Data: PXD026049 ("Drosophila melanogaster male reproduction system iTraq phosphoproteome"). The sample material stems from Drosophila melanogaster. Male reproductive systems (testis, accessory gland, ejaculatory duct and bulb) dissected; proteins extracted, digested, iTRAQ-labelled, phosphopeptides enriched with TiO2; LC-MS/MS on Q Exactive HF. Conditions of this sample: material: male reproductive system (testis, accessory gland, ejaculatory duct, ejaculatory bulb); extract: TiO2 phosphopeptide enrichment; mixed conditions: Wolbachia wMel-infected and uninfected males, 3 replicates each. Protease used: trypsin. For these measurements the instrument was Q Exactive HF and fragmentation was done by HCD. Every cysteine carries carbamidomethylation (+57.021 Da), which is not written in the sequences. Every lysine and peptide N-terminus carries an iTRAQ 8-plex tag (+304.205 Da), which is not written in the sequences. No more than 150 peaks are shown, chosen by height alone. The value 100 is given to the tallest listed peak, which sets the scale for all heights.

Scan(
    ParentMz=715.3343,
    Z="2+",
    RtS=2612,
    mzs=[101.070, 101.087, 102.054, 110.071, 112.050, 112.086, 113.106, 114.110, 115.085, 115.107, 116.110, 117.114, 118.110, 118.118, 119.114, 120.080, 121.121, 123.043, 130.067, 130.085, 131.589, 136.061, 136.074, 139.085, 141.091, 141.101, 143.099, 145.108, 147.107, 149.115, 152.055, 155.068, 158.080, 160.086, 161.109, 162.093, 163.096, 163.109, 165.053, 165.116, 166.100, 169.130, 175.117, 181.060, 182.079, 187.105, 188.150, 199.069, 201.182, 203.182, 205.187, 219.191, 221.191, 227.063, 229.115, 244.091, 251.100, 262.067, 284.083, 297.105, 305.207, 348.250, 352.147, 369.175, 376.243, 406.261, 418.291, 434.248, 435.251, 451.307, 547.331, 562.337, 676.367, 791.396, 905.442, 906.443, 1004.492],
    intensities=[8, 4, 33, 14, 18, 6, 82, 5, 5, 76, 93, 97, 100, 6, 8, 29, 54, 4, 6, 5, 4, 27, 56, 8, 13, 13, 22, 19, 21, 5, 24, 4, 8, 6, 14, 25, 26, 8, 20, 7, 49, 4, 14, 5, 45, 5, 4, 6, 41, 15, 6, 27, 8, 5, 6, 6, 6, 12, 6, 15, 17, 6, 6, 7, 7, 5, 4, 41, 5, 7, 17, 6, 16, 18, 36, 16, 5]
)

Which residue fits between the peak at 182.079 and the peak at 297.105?
A difference of 115.026 is observed; it matches aspartate (D), residue mass 115.027.

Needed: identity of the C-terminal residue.
It is tyrosine (Y).

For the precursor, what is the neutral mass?
Applying (m/z − 1.00728) × 2 yields 1428.654 Da.

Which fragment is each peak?
182.079 is y1; 297.105 is y2; 434.248 is b1; 547.331 is b2; 676.367 is b3; 791.396 is b4; 905.442 is b5; 1004.492 is b6; 406.261 is a1; 102.054 is imm(E); 136.074 is imm(Y); 305.207 is cleaved tag; 113.106 is reporter ion; 114.110 is reporter ion; 115.107 is reporter ion; 116.110 is reporter ion; 117.114 is reporter ion; 118.110 is reporter ion; 118.118 is reporter ion; 119.114 is reporter ion; 121.121 is reporter ion; 435.251 is b1 13C; 906.443 is b5 13C

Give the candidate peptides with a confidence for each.
EIEDNVEDY
Certainty: 99%

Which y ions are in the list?
y1 and y2.